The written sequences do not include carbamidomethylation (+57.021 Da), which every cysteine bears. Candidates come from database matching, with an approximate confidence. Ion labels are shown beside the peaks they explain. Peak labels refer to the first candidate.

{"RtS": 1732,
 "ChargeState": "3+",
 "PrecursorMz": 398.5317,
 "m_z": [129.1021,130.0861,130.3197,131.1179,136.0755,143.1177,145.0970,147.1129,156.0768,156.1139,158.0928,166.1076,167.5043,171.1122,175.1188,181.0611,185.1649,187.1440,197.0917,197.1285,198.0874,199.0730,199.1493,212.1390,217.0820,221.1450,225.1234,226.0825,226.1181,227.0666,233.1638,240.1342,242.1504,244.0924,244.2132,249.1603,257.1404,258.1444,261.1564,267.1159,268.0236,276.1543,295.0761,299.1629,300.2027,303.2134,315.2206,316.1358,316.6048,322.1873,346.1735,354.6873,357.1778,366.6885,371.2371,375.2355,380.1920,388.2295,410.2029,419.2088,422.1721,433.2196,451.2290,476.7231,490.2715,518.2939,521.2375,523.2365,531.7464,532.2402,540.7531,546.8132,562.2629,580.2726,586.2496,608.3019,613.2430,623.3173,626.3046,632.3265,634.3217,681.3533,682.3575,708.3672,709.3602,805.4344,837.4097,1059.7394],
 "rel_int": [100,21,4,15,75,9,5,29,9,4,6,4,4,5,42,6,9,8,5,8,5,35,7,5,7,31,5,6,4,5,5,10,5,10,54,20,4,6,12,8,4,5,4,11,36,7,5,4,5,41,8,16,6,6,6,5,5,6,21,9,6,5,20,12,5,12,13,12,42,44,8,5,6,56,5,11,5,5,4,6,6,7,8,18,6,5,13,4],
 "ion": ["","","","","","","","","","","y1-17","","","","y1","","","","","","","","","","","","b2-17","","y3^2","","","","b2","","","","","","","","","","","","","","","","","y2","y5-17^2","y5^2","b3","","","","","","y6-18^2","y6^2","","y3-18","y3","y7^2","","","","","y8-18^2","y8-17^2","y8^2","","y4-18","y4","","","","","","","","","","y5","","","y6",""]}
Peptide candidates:
  LQDEKEEFR | 0.99
PTMs: none
Bonds covered: 8 of 8
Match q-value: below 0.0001
Species: Entamoeba histolytica
Neutral mass: 1192.573 Da

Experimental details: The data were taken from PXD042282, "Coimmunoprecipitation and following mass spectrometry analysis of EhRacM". Material from Entamoeba histolytica HM-1:IMSS was analysed. The sample: strain: HM-1:IMSS; material: trophozoites; genotype: HA-EhRacM overexpression; treatment: DSP crosslinking; medium: BIS medium; extract: anti-HA co-immunoprecipitation eluate. Digestion was done with trypsin. Recorded on Orbitrap Fusion Lumos.